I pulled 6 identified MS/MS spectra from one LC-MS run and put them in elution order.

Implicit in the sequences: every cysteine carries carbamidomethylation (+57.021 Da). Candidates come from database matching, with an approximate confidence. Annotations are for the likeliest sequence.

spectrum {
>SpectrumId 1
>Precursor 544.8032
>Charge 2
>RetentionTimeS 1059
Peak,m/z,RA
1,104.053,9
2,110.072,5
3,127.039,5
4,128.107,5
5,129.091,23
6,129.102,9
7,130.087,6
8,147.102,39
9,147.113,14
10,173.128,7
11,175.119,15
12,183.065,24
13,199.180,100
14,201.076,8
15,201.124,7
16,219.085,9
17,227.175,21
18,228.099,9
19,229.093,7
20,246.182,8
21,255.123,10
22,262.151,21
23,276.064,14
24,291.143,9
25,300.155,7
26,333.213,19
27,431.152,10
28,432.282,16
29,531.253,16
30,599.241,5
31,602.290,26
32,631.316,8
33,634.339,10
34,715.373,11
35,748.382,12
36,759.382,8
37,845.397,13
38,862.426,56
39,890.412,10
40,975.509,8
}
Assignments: 147.113 (y1 +K) | 246.182 (y2 +V) | 333.213 (y3 +S) | 432.282 (y4 +V) | 634.339 (y6 +SD) | 748.382 (y7 +N) | 862.426 (y8 +N) | 975.509 (y9 +I) | 227.175 (b2 +II) | 129.102 (y1-18) | 130.087 (y1-17) | 845.397 (y8-17) | 199.180 (a2) | 229.093 (int NN) | 431.152 (int NNSD)
Top candidate: IINNSDVSVK, confident
Protein's organism: Chlamydomonas reinhardtii | Order not shown by the fragments: S5-D6

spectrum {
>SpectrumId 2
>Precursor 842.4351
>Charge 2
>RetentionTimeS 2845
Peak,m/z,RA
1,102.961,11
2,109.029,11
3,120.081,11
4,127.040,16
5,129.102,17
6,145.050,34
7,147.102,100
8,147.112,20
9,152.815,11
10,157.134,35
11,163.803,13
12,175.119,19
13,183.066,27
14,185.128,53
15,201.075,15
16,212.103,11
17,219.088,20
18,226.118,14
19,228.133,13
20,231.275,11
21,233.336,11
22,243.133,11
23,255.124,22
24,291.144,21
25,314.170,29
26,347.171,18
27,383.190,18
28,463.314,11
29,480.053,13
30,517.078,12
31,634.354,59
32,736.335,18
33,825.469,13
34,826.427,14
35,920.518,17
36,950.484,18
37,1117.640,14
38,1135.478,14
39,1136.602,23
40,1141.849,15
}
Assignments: 147.112 (y1 +K) | 634.354 (y5) | 920.518 (y8 +SAK) | 1136.602 (y10 +DT) | 185.128 (b2 +IA) | 314.170 (b3 +E) | 129.102 (y1-18) | 157.134 (a2)
Top candidate: IAEYADTSAKPNYLK, probable
Protein's organism: Chlamydomonas reinhardtii | Order not shown by the fragments: I1-A2, Y4-A5, D6-T7, S8-K10, P11-L14

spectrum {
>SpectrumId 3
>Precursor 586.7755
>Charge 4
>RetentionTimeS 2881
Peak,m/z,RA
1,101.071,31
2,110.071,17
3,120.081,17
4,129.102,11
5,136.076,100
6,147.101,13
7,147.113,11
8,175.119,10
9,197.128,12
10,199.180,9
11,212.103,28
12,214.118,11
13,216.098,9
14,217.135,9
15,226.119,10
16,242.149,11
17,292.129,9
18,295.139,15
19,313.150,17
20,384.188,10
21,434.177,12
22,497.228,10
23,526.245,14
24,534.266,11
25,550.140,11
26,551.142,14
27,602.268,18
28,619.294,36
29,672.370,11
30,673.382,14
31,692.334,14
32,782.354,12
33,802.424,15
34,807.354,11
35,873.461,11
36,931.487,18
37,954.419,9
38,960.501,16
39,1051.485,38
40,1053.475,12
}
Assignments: 147.113 (y1 +K) | 534.266 (y4 +SHY) | 692.334 (y6 +GT) | 807.354 (y7 +D) | 954.419 (y8 +F) | 1051.485 (y9 +P) | 526.245 (y9^2) | 619.294 (b7) | 782.354 (b8 +Y) | 129.102 (y1-18) | 434.177 (b5-17) | 602.268 (b7-17) | 101.071 (a1) | 212.103 (int PN) | 216.098 (int NT) | 226.119 (int QP) | 292.129 (int YQ) | 295.139 (int PNT-18) | 313.150 (int PNT) | 384.188 (int PNTA) | 110.071 (H immonium) | 120.081 (F immonium) | 136.076 (Y immonium)
Top candidate: QAHGGPAYQPNTAPFDGTSHYK, probable
Protein's organism: Chlamydomonas reinhardtii | Order not shown by the fragments: Q1-A7, Q9-A13, G17-T18, S19-Y21

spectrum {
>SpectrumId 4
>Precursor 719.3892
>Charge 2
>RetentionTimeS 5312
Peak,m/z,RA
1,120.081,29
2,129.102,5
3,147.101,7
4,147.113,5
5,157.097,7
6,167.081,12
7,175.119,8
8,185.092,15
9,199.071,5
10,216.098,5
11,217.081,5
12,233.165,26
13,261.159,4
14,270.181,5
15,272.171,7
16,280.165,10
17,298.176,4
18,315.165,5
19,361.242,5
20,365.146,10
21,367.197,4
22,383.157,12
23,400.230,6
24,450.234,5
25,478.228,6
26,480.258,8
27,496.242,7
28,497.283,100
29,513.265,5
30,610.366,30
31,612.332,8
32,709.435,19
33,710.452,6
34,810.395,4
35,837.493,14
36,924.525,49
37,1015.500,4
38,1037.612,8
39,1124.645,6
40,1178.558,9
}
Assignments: 175.119 (y1 +R) | 400.230 (y4 +PGA) | 497.283 (y5 +P) | 610.366 (y6 +I) | 709.435 (y7 +V) | 837.493 (y8 +Q) | 924.525 (y9 +S) | 1037.612 (y10 +I) | 1124.645 (y11 +S) | 217.081 (b2 +ES) | 480.258 (y5-17) | 199.071 (b2-18) | 383.157 (b4-18) | 496.242 (b5-18) | 810.395 (b8-18) | 157.097 (int SP-28) | 167.081 (int SP-18) | 185.092 (int SP) | 216.098 (int SQ) | 280.165 (int PSI-18) | 298.176 (int PSI) | 315.165 (int SQV) | 513.265 (int PSISQ) | 612.332 (int PSISQV)
Top candidate: ESPSISQVIPPGAR, confident
Order not shown by the fragments: E1-S2, P11-A13

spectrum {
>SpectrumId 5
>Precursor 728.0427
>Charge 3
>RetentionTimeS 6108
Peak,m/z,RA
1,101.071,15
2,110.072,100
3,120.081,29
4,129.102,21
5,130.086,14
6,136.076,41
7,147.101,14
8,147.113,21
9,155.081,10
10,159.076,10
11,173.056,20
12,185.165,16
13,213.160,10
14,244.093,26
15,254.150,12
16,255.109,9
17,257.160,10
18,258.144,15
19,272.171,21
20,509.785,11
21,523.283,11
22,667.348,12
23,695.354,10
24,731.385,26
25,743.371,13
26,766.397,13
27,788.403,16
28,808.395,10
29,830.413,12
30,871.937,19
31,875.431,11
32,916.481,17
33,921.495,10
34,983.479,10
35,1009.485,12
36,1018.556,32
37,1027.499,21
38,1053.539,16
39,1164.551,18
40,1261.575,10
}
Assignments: 147.113 (y1 +K) | 523.283 (y4 +TFQ) | 921.495 (y8) | 1018.556 (y9 +P) | 509.785 (y9^2) | 667.348 (b6) | 1027.499 (b10) | 1164.551 (b11 +H) | 830.413 (b16^2) | 129.102 (y1-18) | 130.086 (y1-17) | 257.160 (y2-18) | 258.144 (y2-17) | 255.109 (b2-17) | 1009.485 (b10-18) | 871.937 (b17-18^2) | 155.081 (int PG) | 159.076 (int GT) | 185.165 (int VL-28) | 213.160 (int VL) | 254.150 (int PGV) | 101.071 (Q immonium) | 110.072 (H immonium) | 120.081 (F immonium)
Top candidate: DRPNALMAGTHPGVLETFQK, probable
Protein's organism: Chlamydomonas reinhardtii | Order not shown by the fragments: D1-L6, M7-T10, G13-E16, T17-Q19

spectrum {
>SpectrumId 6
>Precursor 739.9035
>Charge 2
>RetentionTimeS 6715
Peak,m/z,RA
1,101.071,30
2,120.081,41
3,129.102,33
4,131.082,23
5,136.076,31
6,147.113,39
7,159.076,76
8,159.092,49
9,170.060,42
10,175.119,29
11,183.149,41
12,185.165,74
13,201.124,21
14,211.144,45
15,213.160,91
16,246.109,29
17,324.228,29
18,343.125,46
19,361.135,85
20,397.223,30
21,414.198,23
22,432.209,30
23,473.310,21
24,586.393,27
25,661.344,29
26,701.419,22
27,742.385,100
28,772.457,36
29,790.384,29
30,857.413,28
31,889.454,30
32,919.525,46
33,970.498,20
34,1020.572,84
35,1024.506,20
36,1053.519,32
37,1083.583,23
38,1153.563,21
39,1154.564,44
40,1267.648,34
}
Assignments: 175.119 (y1 +R) | 661.344 (y6) | 790.384 (y7 +E) | 889.454 (y8 +V) | 1153.563 (y10 +TY) | 213.160 (b2 +IV) | 185.165 (a2) | 136.076 (Y immonium) | 159.092 (W immonium)
Top candidate: IVITYVEWTGAAR, confident
Protein's organism: Chlamydomonas reinhardtii | Order not shown by the fragments: I1-V2, T4-Y5, W8-A12

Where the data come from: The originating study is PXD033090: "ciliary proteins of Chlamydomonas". The sample was sourced from Chlamydomonas reinhardtii. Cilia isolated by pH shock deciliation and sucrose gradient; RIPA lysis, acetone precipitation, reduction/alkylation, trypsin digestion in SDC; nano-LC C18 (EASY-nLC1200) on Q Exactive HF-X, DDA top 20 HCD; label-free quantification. Digestion enzyme: trypsin. Tandem mass spectra were obtained by HCD.